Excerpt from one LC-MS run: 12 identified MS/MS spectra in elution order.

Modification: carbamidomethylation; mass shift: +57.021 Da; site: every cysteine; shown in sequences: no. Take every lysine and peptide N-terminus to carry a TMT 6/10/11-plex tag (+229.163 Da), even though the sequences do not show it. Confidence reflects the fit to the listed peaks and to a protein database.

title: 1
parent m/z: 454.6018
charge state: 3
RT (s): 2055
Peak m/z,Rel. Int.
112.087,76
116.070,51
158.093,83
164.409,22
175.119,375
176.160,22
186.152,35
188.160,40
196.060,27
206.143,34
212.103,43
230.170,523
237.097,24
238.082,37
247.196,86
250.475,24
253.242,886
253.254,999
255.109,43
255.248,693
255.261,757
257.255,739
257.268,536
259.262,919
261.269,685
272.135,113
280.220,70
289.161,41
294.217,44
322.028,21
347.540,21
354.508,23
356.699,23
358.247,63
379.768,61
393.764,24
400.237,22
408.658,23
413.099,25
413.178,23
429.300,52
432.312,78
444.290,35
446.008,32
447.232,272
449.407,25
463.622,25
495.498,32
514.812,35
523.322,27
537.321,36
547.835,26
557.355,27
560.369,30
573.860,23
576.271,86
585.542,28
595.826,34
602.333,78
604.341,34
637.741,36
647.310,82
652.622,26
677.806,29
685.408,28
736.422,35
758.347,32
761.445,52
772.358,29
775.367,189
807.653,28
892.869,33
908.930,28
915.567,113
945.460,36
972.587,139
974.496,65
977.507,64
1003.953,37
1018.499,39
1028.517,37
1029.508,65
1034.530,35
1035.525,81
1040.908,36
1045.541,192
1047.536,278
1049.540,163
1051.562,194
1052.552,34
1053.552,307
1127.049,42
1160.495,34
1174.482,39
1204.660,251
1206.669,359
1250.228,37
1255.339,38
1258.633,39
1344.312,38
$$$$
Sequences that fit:
1. KQAEGTNR: 90%
Monoisotopic mass: 1360.7829 Da
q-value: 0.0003
Protein match: Endoplasmic reticulum transmembrane protein (MGAL_10B048611, A0A8B6F1A7)
Ions assigned: 230.170: whole tag; 175.119: y1; 447.232: y4; 775.367: y7; 972.587: b5; 272.135: y2-17; 915.567: b4; 576.271: y5; 158.093: y1-17; 647.310: y6; 112.087: Imm-R-17; 358.247: b2^2; 294.217: b1^2; 289.161: y2; 537.321: b6^2; 758.347: y7-17; 393.764: b3^2

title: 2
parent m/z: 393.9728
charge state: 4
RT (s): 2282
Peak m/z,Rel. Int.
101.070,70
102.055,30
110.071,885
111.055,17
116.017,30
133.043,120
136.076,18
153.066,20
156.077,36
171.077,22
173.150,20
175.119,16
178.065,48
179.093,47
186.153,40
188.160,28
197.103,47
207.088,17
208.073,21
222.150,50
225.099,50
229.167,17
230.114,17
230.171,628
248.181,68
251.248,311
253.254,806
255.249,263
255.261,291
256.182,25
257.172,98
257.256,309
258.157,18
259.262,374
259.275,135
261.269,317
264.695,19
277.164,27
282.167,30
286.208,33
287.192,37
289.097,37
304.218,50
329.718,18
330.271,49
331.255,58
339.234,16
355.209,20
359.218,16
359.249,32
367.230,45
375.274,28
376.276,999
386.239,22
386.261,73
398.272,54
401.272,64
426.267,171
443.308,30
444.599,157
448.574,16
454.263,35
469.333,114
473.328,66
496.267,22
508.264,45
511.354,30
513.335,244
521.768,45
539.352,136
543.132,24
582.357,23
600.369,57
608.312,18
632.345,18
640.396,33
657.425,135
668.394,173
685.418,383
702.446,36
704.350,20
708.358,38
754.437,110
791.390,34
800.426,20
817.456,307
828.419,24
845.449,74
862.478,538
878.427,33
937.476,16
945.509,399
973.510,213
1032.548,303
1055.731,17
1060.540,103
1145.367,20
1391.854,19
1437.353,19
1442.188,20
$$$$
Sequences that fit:
1. GRIECQSHK: 99%
Monoisotopic mass: 1571.8608 Da
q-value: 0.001
Ions assigned: 376.276: y1; 110.071: Imm-H; 230.171: whole tag; 945.509: a6; 685.418: b4; 817.456: a5; 1032.548: a7; 513.335: y2; 973.510: b6; 668.394: b4-17; 426.267: b2-17; 539.352: b3-17; 657.425: a4; 133.043: Imm-C(cam); 1060.540: b7; 257.172: y2^2; 845.449: b5; 101.070: Imm-Q; 600.369: y3; 222.150: b2^2; 521.768: b7-18^2; 287.192: b1; 359.249: y1-17; 102.055: Imm-E; 828.419: b5-17; 582.357: y3-18

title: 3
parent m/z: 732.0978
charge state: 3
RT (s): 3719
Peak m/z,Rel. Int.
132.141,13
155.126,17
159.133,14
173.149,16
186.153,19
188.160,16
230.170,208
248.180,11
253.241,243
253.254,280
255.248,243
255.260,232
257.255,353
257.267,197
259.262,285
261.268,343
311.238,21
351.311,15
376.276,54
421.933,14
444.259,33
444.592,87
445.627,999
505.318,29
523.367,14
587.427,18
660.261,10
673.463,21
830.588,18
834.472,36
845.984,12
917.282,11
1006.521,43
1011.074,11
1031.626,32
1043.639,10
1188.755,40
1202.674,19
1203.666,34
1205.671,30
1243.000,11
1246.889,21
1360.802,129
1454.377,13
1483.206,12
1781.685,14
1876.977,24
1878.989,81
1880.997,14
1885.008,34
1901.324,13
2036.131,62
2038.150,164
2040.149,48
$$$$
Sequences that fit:
1. KKEDGDVTEEK: 90%
Monoisotopic mass: 2193.2664 Da
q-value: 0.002
Protein match: Endoplasmic reticulum transmembrane protein (MGAL_10B048611, A0A8B6F1A7)
Ions assigned: 230.170: whole tag; 1360.802: b6; 376.276: y1; 1006.521: y7; 1188.755: b4; 834.472: y5; 505.318: y2; 587.427: b1

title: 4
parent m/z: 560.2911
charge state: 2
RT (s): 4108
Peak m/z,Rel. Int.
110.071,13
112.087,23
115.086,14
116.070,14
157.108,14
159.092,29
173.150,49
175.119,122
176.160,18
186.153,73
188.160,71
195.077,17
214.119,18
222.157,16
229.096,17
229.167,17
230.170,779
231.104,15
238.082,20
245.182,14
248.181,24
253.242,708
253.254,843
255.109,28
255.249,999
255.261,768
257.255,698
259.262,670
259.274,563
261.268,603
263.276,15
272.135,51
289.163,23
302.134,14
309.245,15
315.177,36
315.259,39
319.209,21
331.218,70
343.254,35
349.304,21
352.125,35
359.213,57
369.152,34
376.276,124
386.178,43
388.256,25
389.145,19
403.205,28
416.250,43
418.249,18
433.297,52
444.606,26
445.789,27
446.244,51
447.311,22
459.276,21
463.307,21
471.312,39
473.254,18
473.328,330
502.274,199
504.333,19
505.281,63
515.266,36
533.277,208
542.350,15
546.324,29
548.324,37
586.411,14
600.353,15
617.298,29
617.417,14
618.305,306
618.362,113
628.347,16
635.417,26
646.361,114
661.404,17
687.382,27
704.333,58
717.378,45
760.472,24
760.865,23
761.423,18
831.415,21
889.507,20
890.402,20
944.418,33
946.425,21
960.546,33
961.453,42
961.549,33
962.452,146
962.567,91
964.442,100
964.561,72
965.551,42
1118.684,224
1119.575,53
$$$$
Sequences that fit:
1. WSDVNNR: 90%
Monoisotopic mass: 1118.5672 Da
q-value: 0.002
Ions assigned: 230.170: whole tag; 618.305: b3; 502.274: y4; 175.119: y1; 704.333: y6; 1119.575: prec; 272.135: y2-17; 717.378: b4; 386.178: y3-17; 416.250: b1; 617.298: y5; 159.092: Imm-W; 403.205: y3; 388.256: a1; 112.087: Imm-R-17; 289.163: y2; 831.415: b5; 157.108: y1-18

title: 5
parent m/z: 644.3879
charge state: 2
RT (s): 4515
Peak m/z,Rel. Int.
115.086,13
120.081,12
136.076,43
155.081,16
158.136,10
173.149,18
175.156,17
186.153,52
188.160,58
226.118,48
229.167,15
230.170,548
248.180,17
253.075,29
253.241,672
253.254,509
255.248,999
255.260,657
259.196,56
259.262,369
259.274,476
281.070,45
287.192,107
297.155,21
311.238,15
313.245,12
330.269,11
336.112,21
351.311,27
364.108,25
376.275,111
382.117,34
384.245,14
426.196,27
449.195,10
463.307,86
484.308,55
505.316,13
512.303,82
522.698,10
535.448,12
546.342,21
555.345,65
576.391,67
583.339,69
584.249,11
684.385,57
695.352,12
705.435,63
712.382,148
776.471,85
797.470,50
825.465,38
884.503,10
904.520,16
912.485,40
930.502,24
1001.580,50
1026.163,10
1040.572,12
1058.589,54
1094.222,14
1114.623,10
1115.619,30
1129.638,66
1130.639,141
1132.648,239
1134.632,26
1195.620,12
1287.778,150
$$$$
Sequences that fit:
1. GPQAELSK: 99%
Monoisotopic mass: 1286.7600 Da
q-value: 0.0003
Protein match: Glutathione S-transferase kappa (MGAL_10B065926, A0A8B6DPN9)
Ions assigned: 230.170: whole tag; 712.382: b5; 376.275: y1; 287.192: b1; 463.307: y2; 776.471: y5; 512.303: b3; 583.339: b4; 576.391: y3; 555.345: a4; 705.435: y4; 684.385: a5; 259.196: a1; 484.308: a3; 797.470: a6; 1001.580: y7; 825.465: b6; 904.520: y6; 384.245: b2; 695.352: b5-17

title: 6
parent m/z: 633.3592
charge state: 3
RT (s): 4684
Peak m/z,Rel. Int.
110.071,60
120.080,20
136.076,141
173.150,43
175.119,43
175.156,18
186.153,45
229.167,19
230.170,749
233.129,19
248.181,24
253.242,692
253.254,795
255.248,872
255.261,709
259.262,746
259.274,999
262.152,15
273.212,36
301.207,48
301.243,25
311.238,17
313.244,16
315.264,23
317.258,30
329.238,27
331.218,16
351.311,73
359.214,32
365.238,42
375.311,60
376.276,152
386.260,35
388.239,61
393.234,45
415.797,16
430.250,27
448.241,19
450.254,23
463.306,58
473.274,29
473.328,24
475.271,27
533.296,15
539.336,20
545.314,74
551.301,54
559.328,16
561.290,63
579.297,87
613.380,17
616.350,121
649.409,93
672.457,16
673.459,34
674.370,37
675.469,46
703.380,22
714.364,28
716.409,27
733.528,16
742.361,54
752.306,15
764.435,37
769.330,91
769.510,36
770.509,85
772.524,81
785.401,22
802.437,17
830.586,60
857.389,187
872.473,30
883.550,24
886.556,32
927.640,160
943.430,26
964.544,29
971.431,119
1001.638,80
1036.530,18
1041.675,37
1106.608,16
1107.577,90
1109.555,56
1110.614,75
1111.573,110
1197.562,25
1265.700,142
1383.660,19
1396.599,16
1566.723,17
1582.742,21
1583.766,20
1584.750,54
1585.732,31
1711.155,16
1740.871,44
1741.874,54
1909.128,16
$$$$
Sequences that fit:
1. YGEYDNPPKK: 90%
Monoisotopic mass: 1897.0554 Da
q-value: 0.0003
Ions assigned: 230.170: whole tag; 857.389: b5; 927.640: y4; 376.276: y1; 136.076: Imm-Y; 971.431: b6; 579.297: b3; 561.290: b3-18; 830.586: y3; 551.301: a3; 742.361: b4; 393.234: b1; 365.238: a1; 1041.675: y5; 714.364: a4; 943.430: a6; 450.254: b2; 415.797: y3^2; 733.528: y2

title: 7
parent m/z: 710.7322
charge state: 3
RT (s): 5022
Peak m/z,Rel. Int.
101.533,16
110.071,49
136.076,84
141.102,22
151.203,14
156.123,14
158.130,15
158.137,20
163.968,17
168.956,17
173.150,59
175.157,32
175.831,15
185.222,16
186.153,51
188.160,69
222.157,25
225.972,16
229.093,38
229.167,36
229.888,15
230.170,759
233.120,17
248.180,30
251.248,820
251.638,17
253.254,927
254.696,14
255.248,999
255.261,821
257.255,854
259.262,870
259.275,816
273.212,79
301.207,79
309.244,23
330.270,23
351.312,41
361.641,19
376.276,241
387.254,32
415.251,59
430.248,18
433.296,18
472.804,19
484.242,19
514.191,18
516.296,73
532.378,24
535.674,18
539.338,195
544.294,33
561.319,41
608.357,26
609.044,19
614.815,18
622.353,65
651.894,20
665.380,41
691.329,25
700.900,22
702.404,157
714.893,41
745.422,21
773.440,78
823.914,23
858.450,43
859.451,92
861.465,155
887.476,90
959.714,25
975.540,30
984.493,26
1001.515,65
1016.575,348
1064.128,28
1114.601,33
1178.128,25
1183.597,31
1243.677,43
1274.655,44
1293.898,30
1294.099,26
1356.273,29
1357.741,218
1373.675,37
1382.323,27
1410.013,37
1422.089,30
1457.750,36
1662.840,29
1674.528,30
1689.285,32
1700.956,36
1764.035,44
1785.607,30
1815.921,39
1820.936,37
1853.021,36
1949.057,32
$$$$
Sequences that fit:
1. ANEKDINNAYYK: 99%
Monoisotopic mass: 2129.1726 Da
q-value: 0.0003
Ions assigned: 230.170: whole tag; 1016.575: b5; 376.276: y1; 1357.741: b8; 539.338: y2; 702.404: y3; 887.476: y5; 136.076: Imm-Y; 301.207: b1; 273.212: a1; 773.440: y4; 516.296: a3; 1001.515: y6; 622.353: b7^2; 415.251: b2; 714.893: b9^2; 544.294: b3; 1114.601: y7; 387.254: a2; 984.493: y6-17

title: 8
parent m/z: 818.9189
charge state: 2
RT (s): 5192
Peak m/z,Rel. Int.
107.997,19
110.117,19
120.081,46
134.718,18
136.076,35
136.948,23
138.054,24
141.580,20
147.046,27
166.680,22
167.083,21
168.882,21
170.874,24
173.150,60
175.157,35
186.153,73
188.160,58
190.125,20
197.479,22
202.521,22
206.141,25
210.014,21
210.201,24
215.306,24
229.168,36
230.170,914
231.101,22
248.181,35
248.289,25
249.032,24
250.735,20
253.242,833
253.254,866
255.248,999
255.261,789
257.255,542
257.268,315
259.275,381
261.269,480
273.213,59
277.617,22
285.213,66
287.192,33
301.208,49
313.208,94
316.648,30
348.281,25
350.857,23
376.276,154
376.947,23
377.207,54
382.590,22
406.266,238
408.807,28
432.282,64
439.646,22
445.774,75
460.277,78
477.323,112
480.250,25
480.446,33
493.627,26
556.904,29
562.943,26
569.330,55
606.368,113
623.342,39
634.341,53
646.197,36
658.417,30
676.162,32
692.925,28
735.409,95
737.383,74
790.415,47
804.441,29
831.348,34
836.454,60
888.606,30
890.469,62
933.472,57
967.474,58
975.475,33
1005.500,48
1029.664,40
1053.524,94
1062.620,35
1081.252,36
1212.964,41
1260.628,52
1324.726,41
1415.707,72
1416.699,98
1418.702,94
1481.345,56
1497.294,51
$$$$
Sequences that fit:
1. M(+15.99)FYNTEETK: 90%
Monoisotopic mass: 1635.8220 Da
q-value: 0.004
Protein match: Obscurin-RhoGEF (MGAL_10B050380, A0A8B6D3Z8)
Ions assigned: 230.170: whole tag; 376.276: y1; 606.368: y3; 477.323: y2; 735.409: y4; 460.277: b2-64; 737.383: b4-64; 836.454: y5; 967.474: b6-64; 933.472: y6-17; 377.207: b1; 1260.628: y8; 120.081: Imm-F; 623.342: b3-64; 136.076: Imm-Y

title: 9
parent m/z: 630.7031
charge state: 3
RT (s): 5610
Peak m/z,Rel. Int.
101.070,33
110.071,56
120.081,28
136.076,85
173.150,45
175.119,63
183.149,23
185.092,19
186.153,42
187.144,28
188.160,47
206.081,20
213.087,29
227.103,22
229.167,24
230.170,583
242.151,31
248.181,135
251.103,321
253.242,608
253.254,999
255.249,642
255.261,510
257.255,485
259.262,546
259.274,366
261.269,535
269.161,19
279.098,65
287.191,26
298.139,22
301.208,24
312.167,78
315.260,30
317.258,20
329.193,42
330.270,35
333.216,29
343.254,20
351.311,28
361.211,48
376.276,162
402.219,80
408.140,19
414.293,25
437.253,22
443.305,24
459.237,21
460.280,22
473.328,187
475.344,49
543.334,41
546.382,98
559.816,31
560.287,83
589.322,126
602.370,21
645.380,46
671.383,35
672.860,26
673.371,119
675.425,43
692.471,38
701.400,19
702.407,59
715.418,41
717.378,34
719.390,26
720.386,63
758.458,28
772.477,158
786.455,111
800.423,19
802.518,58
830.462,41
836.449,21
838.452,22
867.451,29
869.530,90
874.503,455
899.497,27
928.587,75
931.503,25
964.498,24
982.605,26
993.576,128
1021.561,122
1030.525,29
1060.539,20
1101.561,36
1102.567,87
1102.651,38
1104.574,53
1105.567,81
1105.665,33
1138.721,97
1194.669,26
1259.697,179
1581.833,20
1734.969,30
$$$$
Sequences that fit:
1. GDKDFPPEAVK: 90%
Monoisotopic mass: 1889.0867 Da
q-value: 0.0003
Protein match: Death-associated protein 1 (MGAL_10B084403, A0A8B6H151)
Ions assigned: 230.170: whole tag; 874.503: b4; 376.276: y1; 772.477: y5; 546.382: y3; 869.530: y6; 402.219: b2; 475.344: y2; 675.425: y4; 559.816: b6^2; 120.081: Imm-F; 287.191: b1; 672.860: b8^2

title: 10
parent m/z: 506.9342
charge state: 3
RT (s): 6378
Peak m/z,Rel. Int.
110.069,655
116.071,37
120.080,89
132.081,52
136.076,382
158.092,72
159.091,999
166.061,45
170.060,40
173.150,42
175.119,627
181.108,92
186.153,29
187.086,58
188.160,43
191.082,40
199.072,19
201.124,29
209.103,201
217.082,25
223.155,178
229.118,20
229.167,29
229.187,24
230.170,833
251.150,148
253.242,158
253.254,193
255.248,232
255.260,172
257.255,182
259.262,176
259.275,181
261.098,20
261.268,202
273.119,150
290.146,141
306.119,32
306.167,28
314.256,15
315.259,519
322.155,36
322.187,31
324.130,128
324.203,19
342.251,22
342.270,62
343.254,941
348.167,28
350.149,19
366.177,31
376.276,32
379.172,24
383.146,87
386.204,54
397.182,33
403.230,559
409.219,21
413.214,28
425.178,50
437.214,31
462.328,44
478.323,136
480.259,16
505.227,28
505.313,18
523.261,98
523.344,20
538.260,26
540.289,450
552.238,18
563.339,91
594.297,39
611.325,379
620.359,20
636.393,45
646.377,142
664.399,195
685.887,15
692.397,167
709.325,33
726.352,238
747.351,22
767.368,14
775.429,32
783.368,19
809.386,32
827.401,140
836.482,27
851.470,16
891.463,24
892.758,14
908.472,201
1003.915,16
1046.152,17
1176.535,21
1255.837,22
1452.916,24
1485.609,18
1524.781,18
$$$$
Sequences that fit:
1. IYWTDAHLDR: 99%
Monoisotopic mass: 1517.7830 Da
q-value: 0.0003
Protein match: Sortilin-related receptor (MGAL_10B015520, A0A8B6DU92)
Ions assigned: 159.091: Imm-W; 343.254: b1; 230.170: whole tag; 110.069: Imm-H; 175.119: y1; 403.230: y3; 315.259: a1; 540.289: y4; 136.076: Imm-Y; 611.325: y5; 726.352: y6; 908.472: b5; 209.103: internal AH; 664.399: a3; 223.155: internal HL-28; 692.397: b3; 273.119: y2-17; 251.150: internal HL; 290.146: y2; 827.401: y7; 478.323: a2; 324.130: internal DAH; 523.261: y4-17; 181.108: internal AH-28; 158.092: y1-17; 386.204: y3-17; 425.178: internal TDAH; 594.297: y5-17; 322.155: internal YW-28; 709.325: y6-17; 775.429: b4-18; 809.386: y7-18; 437.214: internal DAHL; 322.187: internal AHL; 366.177: internal HLD; 201.124: internal LD-28; 306.167: y5^2; 217.082: internal TD; 1176.535: y9; 229.118: internal LD; 350.149: internal YW; 199.072: internal TD-18

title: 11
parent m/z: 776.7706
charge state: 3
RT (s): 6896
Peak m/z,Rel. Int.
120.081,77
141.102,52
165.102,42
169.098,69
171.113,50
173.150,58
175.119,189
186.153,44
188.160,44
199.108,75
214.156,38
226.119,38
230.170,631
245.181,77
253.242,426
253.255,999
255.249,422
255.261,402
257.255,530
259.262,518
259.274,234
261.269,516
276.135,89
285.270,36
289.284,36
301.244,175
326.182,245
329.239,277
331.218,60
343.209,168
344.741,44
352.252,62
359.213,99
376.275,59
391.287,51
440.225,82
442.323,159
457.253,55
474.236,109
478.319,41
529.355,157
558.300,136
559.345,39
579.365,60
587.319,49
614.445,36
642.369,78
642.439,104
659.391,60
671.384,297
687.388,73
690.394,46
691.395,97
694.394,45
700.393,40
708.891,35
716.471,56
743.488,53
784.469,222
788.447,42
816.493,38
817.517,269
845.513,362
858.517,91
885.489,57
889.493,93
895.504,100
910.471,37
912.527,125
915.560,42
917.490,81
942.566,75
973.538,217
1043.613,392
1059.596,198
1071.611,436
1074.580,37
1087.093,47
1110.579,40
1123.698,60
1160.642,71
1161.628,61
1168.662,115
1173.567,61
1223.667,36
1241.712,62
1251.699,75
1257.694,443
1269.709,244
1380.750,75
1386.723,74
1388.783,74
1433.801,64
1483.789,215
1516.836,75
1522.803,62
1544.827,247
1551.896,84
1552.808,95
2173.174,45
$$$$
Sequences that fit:
1. EKEPEPTFQILTNPAR: 99%
Monoisotopic mass: 2327.2891 Da
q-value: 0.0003
Protein match: 26S proteasome regulatory subunit N2 (MGAL_10B062801, A0A8B6GSK5)
Ions assigned: 230.170: whole tag; 1257.694: y11; 1071.611: b5; 1043.613: a5; 845.513: b3; 671.384: y6; 817.517: a3; 1544.827: b9; 326.182: y3-17; 1269.709: b7; 784.469: y7; 1483.789: y13; 1059.596: y9; 175.119: y1; 343.209: y3; 558.300: y5; 912.527: y8; 1168.662: b6; 474.236: internal PTFQ; 895.504: y8-17; 359.213: b1; 440.225: y4-17; 120.081: Imm-F; 1516.836: a9; 1251.699: b7-18; 942.566: b4; 1160.642: y10; 1241.712: a7; 331.218: a1; 716.471: b2; 457.253: y4; 587.319: internal PTFQI; 708.891: b8^2

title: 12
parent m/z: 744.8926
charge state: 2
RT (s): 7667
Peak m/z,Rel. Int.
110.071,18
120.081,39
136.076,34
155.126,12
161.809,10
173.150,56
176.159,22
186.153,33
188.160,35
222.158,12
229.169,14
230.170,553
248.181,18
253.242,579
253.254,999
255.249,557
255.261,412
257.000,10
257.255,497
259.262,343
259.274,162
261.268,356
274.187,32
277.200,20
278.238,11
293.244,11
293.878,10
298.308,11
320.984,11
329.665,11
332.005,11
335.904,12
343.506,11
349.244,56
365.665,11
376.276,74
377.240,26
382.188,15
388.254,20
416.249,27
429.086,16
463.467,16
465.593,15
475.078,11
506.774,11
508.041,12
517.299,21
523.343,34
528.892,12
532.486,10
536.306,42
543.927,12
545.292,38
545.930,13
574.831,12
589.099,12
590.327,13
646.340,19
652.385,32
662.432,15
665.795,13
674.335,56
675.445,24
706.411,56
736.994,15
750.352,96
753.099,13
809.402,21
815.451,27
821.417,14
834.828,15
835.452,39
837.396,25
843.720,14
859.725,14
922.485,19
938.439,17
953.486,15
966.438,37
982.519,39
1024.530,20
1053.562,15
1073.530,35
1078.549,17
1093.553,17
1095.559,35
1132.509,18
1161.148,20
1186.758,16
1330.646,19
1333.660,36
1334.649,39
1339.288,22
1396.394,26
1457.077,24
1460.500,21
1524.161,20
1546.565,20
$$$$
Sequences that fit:
1. WEEYEFK: 90%
Monoisotopic mass: 1487.7702 Da
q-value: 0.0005
Ions assigned: 230.170: whole tag; 376.276: y1; 674.335: b3; 120.081: Imm-F; 545.292: b2; 966.438: b5; 1073.530: y6; 523.343: y2; 136.076: Imm-Y; 652.385: y3; 416.249: b1; 815.451: y4; 837.396: b4; 809.402: a4; 517.299: a2; 388.254: a1; 646.340: a3; 938.439: a5

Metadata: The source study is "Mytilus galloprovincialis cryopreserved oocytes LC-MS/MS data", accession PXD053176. Source species: Mytilus galloprovincialis. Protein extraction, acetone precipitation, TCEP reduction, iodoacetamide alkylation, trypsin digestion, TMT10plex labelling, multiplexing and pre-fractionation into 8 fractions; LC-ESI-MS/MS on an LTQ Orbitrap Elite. Conditions of this sample: material: oocytes; multiplexed conditions: seawater control, DMSO 1.5 M, ethylene glycol 1.5 M, each cryoprotectant with flash freezing or monitored slow freezing; fraction: 4. Digestion enzyme: trypsin. Instrument of acquisition: LTQ Orbitrap Elite.